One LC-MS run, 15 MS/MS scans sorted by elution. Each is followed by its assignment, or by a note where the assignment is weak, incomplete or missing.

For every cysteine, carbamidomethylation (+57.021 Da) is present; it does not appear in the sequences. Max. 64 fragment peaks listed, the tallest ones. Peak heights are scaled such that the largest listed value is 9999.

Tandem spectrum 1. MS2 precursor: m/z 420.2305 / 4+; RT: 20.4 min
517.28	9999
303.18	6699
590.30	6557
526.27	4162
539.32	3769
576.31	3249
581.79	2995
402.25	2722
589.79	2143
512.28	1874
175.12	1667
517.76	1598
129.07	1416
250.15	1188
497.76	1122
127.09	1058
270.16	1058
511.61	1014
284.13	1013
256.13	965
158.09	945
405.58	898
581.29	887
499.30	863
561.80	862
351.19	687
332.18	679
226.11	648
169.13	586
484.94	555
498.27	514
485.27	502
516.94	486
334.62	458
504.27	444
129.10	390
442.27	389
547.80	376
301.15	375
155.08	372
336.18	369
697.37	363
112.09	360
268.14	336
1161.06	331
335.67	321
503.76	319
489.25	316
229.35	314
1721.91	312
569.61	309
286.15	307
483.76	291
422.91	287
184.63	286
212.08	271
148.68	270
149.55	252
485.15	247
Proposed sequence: GAPGERGRVGANGPVGAR (90%)
Fragment matches: 112.09 is immonium R-NH3; 127.09 is int PG-CO; 129.07 is b2; 155.08 is int PG; 158.09 is y1-NH3; 175.12 is y1; 250.15 is y5(2+); 284.13 is int PGE; 286.15 is y3-NH3; 303.18 is y3; 402.25 is y4; 422.91 is y13(3+); 499.30 is y5; 517.28 is y16(3+); 561.80 is b12(2+); 581.29 is b13-H2O(2+); 581.79 is b13-NH3(2+); 590.30 is b13(2+)

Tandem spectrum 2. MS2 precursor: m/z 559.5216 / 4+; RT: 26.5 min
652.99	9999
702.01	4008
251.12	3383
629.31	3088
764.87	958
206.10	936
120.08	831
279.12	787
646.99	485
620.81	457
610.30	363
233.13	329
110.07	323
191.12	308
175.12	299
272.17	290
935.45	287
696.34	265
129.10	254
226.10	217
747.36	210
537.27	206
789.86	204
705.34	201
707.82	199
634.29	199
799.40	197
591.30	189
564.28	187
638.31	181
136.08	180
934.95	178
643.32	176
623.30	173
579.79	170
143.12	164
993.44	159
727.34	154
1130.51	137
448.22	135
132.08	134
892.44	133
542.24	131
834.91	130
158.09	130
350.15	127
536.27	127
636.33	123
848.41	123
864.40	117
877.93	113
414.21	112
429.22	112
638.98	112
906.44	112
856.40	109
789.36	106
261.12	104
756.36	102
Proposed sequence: MFAGGSRPSTGGSSRYVTSSSR (90%)
Fragment matches: 120.08 is immonium F; 136.08 is immonium Y; 158.09 is y1-NH3; 175.12 is y1; 251.12 is a2; 279.12 is b2; 350.15 is b3; 537.27 is y5; 591.30 is y17(3+); 610.30 is y18(3+); 629.31 is y19(3+); 636.33 is y6; 652.99 is y20(3+); 702.01 is y21(3+); 756.36 is y15-NH3(2+); 764.87 is y15(2+); 799.40 is y7; 877.93 is y17-NH3(2+); 906.44 is y18-NH3(2+); 934.95 is b19-H2O(2+); 935.45 is b19-H2O(2+)+i

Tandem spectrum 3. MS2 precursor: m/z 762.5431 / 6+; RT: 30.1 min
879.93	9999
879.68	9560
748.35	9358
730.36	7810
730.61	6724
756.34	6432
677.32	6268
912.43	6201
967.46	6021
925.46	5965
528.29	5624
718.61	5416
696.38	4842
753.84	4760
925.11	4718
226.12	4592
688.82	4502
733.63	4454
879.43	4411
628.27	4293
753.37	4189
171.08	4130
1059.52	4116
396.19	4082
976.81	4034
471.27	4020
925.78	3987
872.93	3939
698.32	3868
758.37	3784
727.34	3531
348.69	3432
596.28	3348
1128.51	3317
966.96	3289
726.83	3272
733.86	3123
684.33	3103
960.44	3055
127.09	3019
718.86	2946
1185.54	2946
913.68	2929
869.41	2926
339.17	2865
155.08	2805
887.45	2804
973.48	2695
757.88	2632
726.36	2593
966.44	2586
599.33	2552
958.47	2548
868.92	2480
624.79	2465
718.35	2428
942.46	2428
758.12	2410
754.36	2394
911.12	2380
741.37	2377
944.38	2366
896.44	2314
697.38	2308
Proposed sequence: no reliable match

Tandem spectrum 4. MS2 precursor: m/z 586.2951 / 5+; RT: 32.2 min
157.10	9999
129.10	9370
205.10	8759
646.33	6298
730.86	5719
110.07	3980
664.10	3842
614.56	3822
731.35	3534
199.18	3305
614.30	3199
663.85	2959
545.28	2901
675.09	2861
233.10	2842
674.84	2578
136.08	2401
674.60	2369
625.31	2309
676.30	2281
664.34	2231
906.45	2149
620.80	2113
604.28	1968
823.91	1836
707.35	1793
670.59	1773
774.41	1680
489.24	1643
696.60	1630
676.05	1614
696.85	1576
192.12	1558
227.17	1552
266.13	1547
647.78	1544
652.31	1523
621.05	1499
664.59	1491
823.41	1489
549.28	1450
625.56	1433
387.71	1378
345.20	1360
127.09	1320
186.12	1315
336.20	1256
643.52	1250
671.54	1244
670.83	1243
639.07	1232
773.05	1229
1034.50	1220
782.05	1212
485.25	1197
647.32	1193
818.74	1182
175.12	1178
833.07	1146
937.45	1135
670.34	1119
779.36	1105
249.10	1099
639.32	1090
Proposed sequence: unidentified

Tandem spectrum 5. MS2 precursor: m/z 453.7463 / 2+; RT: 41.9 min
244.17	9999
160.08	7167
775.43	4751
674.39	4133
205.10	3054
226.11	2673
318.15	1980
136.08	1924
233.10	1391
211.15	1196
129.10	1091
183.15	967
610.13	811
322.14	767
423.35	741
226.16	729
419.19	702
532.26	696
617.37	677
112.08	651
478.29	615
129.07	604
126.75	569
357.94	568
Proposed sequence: MTGYPLPK (85%)
Fragment matches: 129.10 is y1-H2O; 136.08 is immonium Y; 183.15 is int PL-CO; 205.10 is a2; 211.15 is int PL; 226.16 is y2-H2O; 233.10 is b2; 244.17 is y2; 318.15 is int GYP; 617.37 is y5; 674.39 is y6; 775.43 is y7

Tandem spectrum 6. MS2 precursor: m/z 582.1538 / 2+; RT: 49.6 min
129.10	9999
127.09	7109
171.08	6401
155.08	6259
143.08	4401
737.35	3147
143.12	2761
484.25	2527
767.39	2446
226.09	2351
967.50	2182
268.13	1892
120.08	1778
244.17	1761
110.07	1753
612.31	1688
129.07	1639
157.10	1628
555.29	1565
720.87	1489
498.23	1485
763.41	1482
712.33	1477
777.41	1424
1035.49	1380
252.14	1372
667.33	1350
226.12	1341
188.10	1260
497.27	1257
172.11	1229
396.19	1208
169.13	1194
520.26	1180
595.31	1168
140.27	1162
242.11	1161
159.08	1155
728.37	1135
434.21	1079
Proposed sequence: no confident match

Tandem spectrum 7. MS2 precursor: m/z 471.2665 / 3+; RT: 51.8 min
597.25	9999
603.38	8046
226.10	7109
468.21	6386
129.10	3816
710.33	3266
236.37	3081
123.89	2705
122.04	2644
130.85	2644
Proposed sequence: not identified

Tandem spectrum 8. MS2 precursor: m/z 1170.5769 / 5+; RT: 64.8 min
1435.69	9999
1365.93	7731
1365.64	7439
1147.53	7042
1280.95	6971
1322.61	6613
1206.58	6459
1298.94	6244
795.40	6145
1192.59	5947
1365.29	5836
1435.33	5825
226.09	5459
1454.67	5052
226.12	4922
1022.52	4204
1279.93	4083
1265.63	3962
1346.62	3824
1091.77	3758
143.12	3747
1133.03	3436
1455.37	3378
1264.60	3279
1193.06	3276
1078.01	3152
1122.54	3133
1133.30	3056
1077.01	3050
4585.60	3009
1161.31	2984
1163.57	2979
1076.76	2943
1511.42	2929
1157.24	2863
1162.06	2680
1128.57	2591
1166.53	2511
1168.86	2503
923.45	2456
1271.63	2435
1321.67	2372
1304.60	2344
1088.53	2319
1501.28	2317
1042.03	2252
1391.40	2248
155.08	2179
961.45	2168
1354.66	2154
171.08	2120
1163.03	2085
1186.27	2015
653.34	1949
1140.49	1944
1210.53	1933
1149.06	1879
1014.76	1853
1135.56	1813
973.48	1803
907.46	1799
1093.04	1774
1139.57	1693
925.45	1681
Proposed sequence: no reliable match

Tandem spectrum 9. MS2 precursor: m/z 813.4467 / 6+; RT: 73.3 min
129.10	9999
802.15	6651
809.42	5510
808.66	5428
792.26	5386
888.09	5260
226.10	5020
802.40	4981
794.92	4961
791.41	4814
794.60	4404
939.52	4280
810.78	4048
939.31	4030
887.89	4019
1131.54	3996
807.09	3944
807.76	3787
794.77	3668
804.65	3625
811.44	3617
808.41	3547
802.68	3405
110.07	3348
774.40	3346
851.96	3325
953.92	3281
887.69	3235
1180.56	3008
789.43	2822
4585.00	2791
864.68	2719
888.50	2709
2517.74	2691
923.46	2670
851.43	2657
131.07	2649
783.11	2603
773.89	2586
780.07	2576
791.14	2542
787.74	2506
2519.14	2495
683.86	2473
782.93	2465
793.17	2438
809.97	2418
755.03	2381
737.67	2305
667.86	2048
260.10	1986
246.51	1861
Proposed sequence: no confident match

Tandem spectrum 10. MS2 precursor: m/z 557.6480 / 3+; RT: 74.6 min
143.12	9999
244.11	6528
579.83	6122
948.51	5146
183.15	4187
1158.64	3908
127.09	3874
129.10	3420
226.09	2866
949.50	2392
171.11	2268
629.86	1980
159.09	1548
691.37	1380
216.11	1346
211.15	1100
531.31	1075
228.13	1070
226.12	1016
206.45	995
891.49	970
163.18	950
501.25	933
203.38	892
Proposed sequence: GIGWVPIGSLDTEKAK (90%)
Fragment matches: 129.10 is y1-H2O; 143.12 is a2; 159.09 is immonium W; 171.11 is b2; 183.15 is int PI-CO; 211.15 is int PI; 216.11 is int GW-CO; 228.13 is b3; 244.11 is int GW; 579.83 is y11(2+); 691.37 is y6; 891.49 is y8; 948.51 is y9; 1158.64 is y11

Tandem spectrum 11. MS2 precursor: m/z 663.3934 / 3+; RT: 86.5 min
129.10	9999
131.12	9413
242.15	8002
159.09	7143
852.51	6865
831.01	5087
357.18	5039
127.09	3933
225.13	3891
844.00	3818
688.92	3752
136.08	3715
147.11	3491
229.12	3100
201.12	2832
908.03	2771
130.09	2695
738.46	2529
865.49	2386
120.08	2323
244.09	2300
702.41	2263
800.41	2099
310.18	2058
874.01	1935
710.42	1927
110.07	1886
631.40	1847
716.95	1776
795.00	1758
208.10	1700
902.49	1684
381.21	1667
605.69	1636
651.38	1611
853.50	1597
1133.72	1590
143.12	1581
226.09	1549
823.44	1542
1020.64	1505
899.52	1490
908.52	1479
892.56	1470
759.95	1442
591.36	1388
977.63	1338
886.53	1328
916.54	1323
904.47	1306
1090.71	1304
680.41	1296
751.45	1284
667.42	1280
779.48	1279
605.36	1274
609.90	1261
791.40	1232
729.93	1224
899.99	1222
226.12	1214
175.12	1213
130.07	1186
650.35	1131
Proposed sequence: unknown

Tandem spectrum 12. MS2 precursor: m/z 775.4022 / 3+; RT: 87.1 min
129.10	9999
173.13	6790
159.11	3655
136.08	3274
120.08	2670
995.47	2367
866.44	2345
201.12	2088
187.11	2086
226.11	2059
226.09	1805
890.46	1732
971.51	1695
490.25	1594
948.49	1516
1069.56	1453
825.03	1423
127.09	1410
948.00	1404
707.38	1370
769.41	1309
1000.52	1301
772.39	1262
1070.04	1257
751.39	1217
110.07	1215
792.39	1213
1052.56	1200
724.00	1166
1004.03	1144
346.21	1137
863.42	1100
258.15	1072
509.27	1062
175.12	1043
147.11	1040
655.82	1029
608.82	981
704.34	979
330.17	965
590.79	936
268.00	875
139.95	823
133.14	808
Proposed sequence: SVTKLEKSIDDLEDELYAQK (90%)
Fragment matches: 129.10 is y1-H2O; 136.08 is immonium Y; 147.11 is y1; 159.11 is a2; 187.11 is b2; 258.15 is y2-NH3; 346.21 is y3; 509.27 is y4; 608.82 is b11(2+); 751.39 is y6; 769.41 is precursor-H2O(3+); 866.44 is y7; 995.47 is y8; 1069.56 is y18(2+)

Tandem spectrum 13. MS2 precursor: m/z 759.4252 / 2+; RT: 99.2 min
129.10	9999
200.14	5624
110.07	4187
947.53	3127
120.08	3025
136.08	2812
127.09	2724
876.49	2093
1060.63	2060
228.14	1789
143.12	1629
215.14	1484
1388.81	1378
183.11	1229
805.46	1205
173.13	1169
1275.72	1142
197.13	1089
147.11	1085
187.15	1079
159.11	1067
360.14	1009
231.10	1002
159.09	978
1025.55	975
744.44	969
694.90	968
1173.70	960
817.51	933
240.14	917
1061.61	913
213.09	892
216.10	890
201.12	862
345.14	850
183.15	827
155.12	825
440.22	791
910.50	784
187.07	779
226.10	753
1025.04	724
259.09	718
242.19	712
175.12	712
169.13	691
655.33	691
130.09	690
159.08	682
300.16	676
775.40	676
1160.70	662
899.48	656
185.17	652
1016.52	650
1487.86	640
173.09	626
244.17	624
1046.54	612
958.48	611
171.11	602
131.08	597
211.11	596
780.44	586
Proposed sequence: SAGELLAAFELIQR (98%)
Fragment matches: 120.08 is immonium F; 131.08 is a2; 159.08 is b2; 175.12 is y1; 216.10 is b3; 300.16 is int GEL; 345.14 is b4; 440.22 is b5-H2O; 805.46 is y6; 876.49 is y7; 947.53 is y8; 1060.63 is y9; 1173.70 is y10

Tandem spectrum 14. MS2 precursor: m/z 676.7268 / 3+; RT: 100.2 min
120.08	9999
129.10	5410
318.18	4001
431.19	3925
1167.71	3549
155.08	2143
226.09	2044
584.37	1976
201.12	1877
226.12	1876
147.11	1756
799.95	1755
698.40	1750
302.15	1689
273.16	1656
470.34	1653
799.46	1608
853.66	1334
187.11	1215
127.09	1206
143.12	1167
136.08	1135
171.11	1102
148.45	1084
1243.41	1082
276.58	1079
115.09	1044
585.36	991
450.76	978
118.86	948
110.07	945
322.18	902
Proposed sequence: GLFLPGFEPPLFKDPLLK (90%)
Fragment matches: 120.08 is immonium F; 127.09 is int PG-CO; 129.10 is y1-H2O; 143.12 is a2; 147.11 is y1; 155.08 is int PG; 171.11 is b2; 302.15 is int PGF; 318.18 is b3; 431.19 is int PGFE; 470.34 is y4; 584.37 is y10(2+); 585.36 is y5; 799.46 is y14(2+); 799.95 is y14(2+)+i; 1167.71 is y10

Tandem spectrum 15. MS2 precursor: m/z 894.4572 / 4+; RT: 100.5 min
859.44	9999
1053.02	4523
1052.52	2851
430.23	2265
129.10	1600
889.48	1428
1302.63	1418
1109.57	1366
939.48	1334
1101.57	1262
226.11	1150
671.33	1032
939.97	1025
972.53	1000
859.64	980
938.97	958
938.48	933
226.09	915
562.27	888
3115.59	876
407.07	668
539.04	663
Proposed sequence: AEEELVKAQKVFEEMNIDLQEELPSLWNSR (60%)
Fragment matches: 430.23 is y7(2+); 562.27 is y4; 671.33 is b6; 859.44 is y7; 938.48 is b24(3+); 972.53 is y8; 1052.52 is b18(2+); 1053.02 is b18(2+)+i; 1101.57 is y9; 1109.57 is b10-NH3

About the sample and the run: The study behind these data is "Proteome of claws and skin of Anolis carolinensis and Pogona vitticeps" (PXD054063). The study covers Anolis carolinensis and Pogona vitticeps. Tissue lysed in urea/thiourea/CHAPSO/DTT at 70 °C, homogenized, reduced, alkylated, SP3 bead cleanup, trypsin/LysC digestion, SPE; nano-LC Ultimate 3000 with Orbitrap Exploris 480 and FAIMS. Sample conditions: material: back skin. Proteolytic enzyme: trypsin. The fragmentation method was HCD, and the measurements were made on Orbitrap Exploris 480.